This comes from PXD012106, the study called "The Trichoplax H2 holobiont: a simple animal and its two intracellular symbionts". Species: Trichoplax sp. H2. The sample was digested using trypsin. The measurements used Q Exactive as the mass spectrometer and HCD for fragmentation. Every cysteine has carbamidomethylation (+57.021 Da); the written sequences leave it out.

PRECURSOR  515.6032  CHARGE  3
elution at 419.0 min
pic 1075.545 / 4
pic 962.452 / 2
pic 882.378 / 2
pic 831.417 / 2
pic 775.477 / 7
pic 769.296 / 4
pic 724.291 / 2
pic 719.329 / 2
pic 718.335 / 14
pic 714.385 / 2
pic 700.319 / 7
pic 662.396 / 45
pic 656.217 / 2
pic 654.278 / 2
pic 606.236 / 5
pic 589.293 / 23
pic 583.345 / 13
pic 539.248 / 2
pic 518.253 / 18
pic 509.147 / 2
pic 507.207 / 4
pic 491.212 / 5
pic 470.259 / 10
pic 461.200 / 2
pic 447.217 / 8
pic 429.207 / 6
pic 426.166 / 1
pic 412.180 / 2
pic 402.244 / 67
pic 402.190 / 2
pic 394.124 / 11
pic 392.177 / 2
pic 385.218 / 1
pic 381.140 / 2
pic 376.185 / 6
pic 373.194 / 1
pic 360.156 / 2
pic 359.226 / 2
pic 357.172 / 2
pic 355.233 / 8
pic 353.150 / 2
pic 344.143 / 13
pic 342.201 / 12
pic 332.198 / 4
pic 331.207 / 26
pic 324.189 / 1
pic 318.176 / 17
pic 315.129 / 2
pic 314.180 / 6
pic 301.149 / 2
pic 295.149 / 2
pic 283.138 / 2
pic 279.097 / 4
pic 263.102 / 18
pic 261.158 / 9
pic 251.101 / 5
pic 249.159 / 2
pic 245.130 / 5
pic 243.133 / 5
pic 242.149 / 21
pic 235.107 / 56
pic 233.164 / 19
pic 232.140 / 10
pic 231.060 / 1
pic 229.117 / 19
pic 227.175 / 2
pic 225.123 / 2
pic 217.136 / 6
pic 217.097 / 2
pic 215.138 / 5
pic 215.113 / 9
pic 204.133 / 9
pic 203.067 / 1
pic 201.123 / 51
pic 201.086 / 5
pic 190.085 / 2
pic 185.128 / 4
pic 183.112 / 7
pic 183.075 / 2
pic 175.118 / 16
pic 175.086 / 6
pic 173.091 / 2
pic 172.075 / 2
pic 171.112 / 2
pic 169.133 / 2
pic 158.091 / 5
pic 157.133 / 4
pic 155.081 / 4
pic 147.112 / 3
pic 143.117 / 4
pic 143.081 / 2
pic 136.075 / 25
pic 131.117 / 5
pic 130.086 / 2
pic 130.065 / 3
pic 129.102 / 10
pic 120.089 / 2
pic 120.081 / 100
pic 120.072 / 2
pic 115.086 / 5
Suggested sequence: DLLQLMIEAAENGK
Est. probability: 0.99
Molecular formula: C66H113N17O23S | Explained intensity: 29% | Residues the ladder does not order: D1-L2
Matched peaks: 147.112 (y1+); 204.133 (y2+); 318.176 (y3+); 447.217 (y4+); 518.253 (y5+); 589.293 (y6+); 295.149 (y6++); 718.335 (y7+); 831.417 (y8+); 962.452 (y9+); 1075.545 (y10+); 229.117 (b2+); 342.201 (b3+); 470.259 (b4+); 583.345 (b5+); 714.385 (b6+); 129.102 (y1-H2O+); 130.086 (y1-NH3+); 301.149 (y3-NH3+); 429.207 (y4-H2O+); 700.319 (y7-H2O+); 324.189 (b3-H2O+); 201.123 (a2+); 315.129 (internal AEN); 355.233 (internal LLQ)